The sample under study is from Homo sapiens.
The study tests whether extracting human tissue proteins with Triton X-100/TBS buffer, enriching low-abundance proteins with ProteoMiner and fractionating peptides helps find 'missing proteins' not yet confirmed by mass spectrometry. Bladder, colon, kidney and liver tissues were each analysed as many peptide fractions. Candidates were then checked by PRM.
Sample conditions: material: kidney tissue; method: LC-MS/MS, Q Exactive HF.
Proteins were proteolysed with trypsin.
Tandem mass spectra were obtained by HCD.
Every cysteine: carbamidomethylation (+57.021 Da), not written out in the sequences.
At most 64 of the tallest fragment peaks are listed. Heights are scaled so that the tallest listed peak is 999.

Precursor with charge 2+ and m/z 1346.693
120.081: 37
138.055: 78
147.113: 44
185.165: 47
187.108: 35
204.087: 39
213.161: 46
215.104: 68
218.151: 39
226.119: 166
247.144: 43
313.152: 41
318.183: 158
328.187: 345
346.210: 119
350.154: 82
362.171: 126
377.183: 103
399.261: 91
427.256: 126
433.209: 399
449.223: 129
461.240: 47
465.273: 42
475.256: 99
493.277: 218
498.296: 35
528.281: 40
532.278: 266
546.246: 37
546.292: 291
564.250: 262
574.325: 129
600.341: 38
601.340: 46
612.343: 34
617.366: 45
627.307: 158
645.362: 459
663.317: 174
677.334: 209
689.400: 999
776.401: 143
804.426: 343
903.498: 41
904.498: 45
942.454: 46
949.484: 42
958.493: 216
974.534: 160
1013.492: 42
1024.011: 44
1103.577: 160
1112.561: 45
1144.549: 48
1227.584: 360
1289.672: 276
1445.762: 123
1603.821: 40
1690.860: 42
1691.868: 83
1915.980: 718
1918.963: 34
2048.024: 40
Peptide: VIDVFAMPQSGTGVSVEAVDPVFQAK isolated at M+1 90%
Modified residues: none
Calculated mass: 2690.3626 Da
Explained intensity: 72%
Bond coverage: 19 of 25
Species: Homo sapiens
Residues the ladder does not order: V1-I2, P8-Q9, G11-T12, G13-V14, S15-V16, P21-V22
Peak identities:
120.081: 37 <F immonium>
138.055: 78 <unassigned>
147.113: 44 <y1>
185.165: 47 <a2>
187.108: 35 <int. VS>
204.087: 39 <unassigned>
213.161: 46 <b2>
215.104: 68 <int. DV>
218.151: 39 <y2>
226.119: 166 <int. PQ>
247.144: 43 <int. VF>
313.152: 41 <int. PQS>
318.183: 158 <int. VFA>
328.187: 345 <b3>
346.210: 119 <y3>
350.154: 82 <int. FAM>
362.171: 126 <int. DVF>
377.183: 103 <unassigned>
399.261: 91 <a4>
427.256: 126 <b4>
433.209: 399 <int. DVFA>
449.223: 129 <int. VFAM>
461.240: 47 <unassigned>
465.273: 42 <unassigned>
475.256: 99 <int. IDVF>
493.277: 218 <y4>
498.296: 35 <unassigned>
528.281: 40 <unassigned>
532.278: 266 <unassigned>
546.246: 37 <unassigned>
546.292: 291 <unassigned>
564.250: 262 <unassigned>
574.325: 129 <b5>
600.341: 38 <unassigned>
601.340: 46 <unassigned>
612.343: 34 <unassigned>
617.366: 45 <a6>
627.307: 158 <unassigned>
645.362: 459 <b6>
663.317: 174 <unassigned>
677.334: 209 <unassigned>
689.400: 999 <y6>
776.401: 143 <b7>
804.426: 343 <y7>
903.498: 41 <y8>
904.498: 45 <y8 13C>
942.454: 46 <unassigned>
949.484: 42 <y19-H2O++>
958.493: 216 <y19++>
974.534: 160 <y9>
1013.492: 42 <unassigned>
1024.011: 44 <y20++>
1103.577: 160 <y10>
1112.561: 45 <unassigned>
1144.549: 48 <unassigned>
1227.584: 360 <unassigned>
1289.672: 276 <y12>
1445.762: 123 <y14>
1603.821: 40 <y16>
1690.860: 42 <y17>
1691.868: 83 <y17 13C>
1915.980: 718 <y19>
1918.963: 34 <unassigned>
2048.024: 40 <unassigned>